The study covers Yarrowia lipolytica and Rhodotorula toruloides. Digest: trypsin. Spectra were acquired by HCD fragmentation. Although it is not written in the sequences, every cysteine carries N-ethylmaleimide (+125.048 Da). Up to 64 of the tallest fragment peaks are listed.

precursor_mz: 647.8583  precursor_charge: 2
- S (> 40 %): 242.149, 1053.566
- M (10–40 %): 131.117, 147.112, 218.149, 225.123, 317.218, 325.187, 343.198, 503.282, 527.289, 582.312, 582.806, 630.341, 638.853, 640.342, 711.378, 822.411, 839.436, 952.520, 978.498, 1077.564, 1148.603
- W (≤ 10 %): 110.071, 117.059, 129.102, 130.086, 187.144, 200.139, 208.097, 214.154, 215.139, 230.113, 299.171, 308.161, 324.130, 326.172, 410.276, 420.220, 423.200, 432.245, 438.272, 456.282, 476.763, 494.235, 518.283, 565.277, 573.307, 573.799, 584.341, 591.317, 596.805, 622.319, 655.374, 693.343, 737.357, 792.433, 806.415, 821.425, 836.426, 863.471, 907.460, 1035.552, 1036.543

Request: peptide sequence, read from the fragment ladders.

Precursor neutral mass is 1293.702 Da (m/z 647.8583, charge state 2+).

y ions in order from the C-terminus, measured from water plus a proton (19.018):
y1 147.112: +128.094 = K
y2 218.149: +71.037 = A
y3 317.218: +99.069 = V
y4 432.245: +115.027 = D
y5 503.282: +71.037 = A
y6 640.342: +137.060 = H
y7 711.378: +71.036 = A
y8 839.436: +128.058 = Q
y9 952.520: +113.084 = L/I
y10 1053.566: +101.046 = T
From: last y ion; to: whole peptide (MH+); difference: 241.14 = a gap that could be L/I + Q

b series, read from the N-terminus, beginning at a proton (1.007):
b2 242.149: +241.142 = a gap that could be L/I + Q
b3 343.198: +101.049 = T
b4 456.282: +113.084 = L/I
b5 584.341: +128.059 = Q
b6 655.374: +71.033 = A
b7 792.433: +137.059 = H
b8 863.471: +71.038 = A
b9 978.498: +115.027 = D
b10 1077.564: +99.066 = V
b11 1148.603: +71.039 = A
What remains between the final b ion and the whole peptide (MH+, less water)? 128.10 = K

These singly charged ions give only part of the sequence: <241.142>TLQAHADVAK. I and L are not distinguished.

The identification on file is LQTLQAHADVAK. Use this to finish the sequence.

241.142 = LQ (calculated 241.143)
The whole peptide comes to 1293.704 Da, against 1293.702 measured.

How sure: very high, 99%
Assignments: 147.11: y1 | 218.15: y2 | 317.22: y3 | 432.25: y4 | 503.28: y5 | 640.34: y6 | 711.38: y7 | 839.44: y8 | 420.22: y8^2+ | 952.52: y9 | 476.76: y9^2+ | 1053.57: y10 | 527.29: y10^2+ | 591.32: y11^2+ | 242.15: b2 | 343.20: b3 | 456.28: b4 | 584.34: b5 | 655.37: b6 | 792.43: b7 | 863.47: b8 | 978.50: b9 | 1077.56: b10 | 1148.60: b11 | 129.10: y1-H2O | 130.09: y1-NH3 | 200.14: y2-H2O | 821.43: y8-H2O | 822.41: y8-NH3 | 1035.55: y10-H2O | 1036.54: y10-NH3 | 518.28: y10-H2O^2+ | 582.31: y11-H2O^2+ | 582.81: y11-NH3^2+ | 225.12: b2-NH3 | 325.19: b3-H2O | 326.17: b3-NH3 | 438.27: b4-H2O | 214.15: a2 | 638.85: p-H2O^2+ | 187.14: internal TL-CO | 215.14: internal TL | 230.11: internal QT | 324.13: internal HAD | 423.20: internal HADV | 110.07: imm(H)